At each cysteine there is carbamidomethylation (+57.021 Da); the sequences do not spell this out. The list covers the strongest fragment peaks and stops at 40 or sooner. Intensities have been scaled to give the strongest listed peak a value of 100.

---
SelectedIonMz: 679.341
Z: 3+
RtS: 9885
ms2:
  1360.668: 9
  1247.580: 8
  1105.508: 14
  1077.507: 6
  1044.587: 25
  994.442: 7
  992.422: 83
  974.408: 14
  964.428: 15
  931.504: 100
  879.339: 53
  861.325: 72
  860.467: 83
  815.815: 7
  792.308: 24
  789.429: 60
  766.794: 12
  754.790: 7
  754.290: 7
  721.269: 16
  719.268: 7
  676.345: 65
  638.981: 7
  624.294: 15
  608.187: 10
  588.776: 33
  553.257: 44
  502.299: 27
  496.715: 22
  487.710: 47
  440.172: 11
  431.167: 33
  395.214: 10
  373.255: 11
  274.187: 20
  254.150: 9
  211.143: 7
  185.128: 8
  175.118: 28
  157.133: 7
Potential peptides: {"M(ox)GISTETQQIAASEAAQKR": 0.90}
Modified residues: oxidation on M1; Monoisotopic mass: 2035.0004 Da; Intensity explained: 43%; Neutral mass: 2035.001 Da
Peak labels: internal IA-CO = 157.133, y1 = 175.118, internal IA = 185.128, b3-CH4SO = 254.150, y7++ = 395.214, y7 = 789.429, y8 = 860.467, y9 = 931.504, b9-H2O = 974.408, b9 = 992.422, y10 = 1044.587, b10 = 1105.508, b12 = 1247.580

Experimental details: Sample from Arabidopsis thaliana. The digestion used trypsin.